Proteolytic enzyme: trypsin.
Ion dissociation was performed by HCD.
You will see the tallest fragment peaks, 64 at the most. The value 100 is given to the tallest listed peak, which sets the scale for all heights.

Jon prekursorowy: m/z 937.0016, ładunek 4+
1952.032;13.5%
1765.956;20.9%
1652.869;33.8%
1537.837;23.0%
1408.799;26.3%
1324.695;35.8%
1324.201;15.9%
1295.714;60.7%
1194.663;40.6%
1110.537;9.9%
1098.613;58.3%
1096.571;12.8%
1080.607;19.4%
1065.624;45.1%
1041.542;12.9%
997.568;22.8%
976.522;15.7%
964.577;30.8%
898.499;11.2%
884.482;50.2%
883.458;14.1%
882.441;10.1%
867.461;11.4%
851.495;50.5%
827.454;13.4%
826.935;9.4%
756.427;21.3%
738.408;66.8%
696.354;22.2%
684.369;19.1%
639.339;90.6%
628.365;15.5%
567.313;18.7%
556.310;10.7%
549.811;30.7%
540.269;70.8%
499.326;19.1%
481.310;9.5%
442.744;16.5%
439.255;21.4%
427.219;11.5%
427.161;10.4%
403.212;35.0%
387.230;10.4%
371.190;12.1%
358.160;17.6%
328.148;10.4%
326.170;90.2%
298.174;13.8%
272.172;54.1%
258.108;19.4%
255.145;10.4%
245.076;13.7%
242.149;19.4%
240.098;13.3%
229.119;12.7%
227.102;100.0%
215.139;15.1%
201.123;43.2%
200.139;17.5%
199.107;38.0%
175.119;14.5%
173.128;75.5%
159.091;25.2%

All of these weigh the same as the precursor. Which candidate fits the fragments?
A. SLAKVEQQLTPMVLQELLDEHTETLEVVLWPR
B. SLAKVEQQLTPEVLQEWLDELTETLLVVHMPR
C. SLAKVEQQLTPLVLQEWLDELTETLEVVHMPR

B
Compare the matched b and y ions: 14 for A, 29 for B and 17 for C.

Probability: 99%
Marked peaks:
- int. PE, 227.102
- y5, 639.339
- int. PEV, 326.170
- a2, 173.128
- y4, 540.269
- y6, 738.408
- y11, 1295.714
- b10, 1098.613
- y2, 272.172
- y7, 851.495
- b8, 884.482
- y9, 1065.624
- b2, 201.123
- y10, 1194.663
- int. TP, 199.107
- b12, 1324.695
- y3, 403.212
- y14, 1652.869
- y8, 964.577
- b10++, 549.811
- y12, 1408.799
- imm. W, 159.091
- y13, 1537.837
- b9, 997.568
- int. PEVLQE, 696.354
- int. PEVL, 439.255
- b7, 756.427
- y15, 1765.956
- b10-H2O, 1080.607
- int. QL, 242.149
- int. EQ, 258.108
- b5, 499.326
- int. PEVLQ, 567.313
- int. LDE, 358.160
- int. AK, 200.139
- b8++, 442.744
- y22++, 1324.201
- y16++, 976.522
- b6, 628.365
- int. LT, 215.139
- y1, 175.119
- int. DE, 245.076
- y16, 1952.032
- int. EQ-H2O, 240.098
- y18-NH3++, 1096.571
- int. VE, 229.119
- int. LQE, 371.190
- int. TPEV, 427.219
- b8-NH3, 867.461
- y2-NH3, 255.145
- int. TPE, 328.148
- b5-H2O, 481.310
- y14++, 826.935